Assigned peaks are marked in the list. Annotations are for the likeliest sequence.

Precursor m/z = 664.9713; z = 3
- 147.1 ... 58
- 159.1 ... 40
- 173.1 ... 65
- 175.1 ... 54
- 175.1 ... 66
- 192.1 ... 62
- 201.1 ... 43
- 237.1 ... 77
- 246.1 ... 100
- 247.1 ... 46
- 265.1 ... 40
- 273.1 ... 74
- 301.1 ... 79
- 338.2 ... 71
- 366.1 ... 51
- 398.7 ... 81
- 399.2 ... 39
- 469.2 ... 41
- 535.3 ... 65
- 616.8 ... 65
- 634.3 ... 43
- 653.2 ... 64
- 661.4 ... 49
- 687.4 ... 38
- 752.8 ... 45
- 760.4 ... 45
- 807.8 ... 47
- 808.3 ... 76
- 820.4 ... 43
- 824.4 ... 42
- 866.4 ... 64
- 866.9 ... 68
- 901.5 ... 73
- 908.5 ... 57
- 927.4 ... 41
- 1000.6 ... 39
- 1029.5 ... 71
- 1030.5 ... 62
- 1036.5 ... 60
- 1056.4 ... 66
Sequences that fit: not identified
Observed mass: 1991.892 Da

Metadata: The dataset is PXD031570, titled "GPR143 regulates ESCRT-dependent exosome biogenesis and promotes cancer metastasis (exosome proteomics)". Species of origin: Homo sapiens. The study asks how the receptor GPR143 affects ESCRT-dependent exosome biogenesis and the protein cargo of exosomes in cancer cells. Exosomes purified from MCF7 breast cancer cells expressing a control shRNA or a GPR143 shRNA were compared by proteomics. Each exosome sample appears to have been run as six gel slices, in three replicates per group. MS used: Q Exactive. Fragments were measured at unit resolution, so match them within 0.5 m/z.